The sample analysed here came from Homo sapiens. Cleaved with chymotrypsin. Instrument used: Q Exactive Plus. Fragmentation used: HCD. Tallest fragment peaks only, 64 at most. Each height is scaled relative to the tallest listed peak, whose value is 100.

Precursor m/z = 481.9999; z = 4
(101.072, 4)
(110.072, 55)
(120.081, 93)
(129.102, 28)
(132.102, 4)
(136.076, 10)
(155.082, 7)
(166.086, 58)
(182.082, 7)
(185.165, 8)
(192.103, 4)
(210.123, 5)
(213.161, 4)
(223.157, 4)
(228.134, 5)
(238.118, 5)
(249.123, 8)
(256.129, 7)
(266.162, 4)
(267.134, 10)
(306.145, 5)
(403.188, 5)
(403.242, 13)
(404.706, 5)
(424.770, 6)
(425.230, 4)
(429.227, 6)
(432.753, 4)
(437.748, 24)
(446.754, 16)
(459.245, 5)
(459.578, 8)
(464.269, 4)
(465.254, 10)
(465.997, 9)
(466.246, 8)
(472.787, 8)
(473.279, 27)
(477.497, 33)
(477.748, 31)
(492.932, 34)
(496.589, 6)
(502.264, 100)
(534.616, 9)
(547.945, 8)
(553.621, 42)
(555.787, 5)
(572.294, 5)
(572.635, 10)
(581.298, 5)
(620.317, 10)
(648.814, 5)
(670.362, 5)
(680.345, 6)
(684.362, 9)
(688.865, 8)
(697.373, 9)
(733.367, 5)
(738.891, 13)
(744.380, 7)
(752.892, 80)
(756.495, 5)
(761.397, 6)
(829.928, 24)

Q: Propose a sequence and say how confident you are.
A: HKEREQPPRFAQPGTF, 99%

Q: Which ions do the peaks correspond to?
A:
- y1, 166.086
- y2, 267.134
- b2, 266.162
- b5, 680.345
- b6(2+), 404.706
- b11(2+), 688.865
- b11(3+), 459.578
- b12(2+), 752.892
- b12(3+), 502.264
- b13(3+), 534.616
- b14(2+), 829.928
- b14(3+), 553.621
- y2-18, 249.123
- y3-18, 306.145
- b12-17(2+), 744.380
- p-18(4+), 477.497
- p-17(4+), 477.748
- PG internal, 155.082
- PGT-18 internal, 238.118
- PGT internal, 256.129
- Q immonium, 101.072
- H immonium, 110.072
- F immonium, 120.081

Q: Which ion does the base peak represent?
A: m/z 502.264 is due to b12(3+), that is, the first 12 residues (HKEREQPPRFAQ), charge 3+.

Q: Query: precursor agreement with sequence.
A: m/z calculated: 481.9999. Resulting error: +0.1 ppm.

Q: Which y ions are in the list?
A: y1 and y2.